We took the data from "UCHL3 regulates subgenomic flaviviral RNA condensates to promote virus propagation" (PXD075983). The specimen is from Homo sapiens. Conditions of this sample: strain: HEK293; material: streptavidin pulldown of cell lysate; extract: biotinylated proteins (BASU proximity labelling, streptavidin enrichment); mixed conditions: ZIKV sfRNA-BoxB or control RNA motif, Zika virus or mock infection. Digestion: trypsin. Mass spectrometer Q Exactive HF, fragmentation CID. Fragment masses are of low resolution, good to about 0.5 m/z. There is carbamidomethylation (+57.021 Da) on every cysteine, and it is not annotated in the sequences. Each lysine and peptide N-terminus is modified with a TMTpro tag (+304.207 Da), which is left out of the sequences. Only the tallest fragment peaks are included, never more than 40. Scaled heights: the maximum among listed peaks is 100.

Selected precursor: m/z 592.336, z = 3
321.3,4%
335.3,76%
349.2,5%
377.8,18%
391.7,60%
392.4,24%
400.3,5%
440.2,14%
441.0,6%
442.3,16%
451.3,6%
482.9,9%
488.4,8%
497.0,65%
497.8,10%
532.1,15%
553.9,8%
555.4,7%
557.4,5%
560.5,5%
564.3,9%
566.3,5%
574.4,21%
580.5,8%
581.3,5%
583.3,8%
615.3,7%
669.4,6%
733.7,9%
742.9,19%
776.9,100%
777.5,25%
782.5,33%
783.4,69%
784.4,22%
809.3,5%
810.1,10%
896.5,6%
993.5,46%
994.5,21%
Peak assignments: y5 at 615.3; y7 at 783.4; y7^2+ at 392.4; y8 at 896.5; y9 at 993.5; y9^2+ at 497.8; y10^2+ at 553.9; b1 at 442.3; b2 at 555.4; b3 at 669.4; b3^2+ at 335.3; b4 at 782.5; b4^2+ at 391.7; b6^2+ at 497.0; b11^2+ at 733.7; b12^3+ at 532.1; b5^2+ or y8-NH3^2+ at 440.2; y7 isotope at 784.4; y9 isotope at 994.5
Proposed sequence: HINLPLPAPHAQY (very high, 99%)
Modifications: only the fixed ones
Backbone bonds with an ion: 9 of 12
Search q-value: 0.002
Neutral mass: 1773.986 Da
Residues the ladder does not order: P7-A8, P9-A11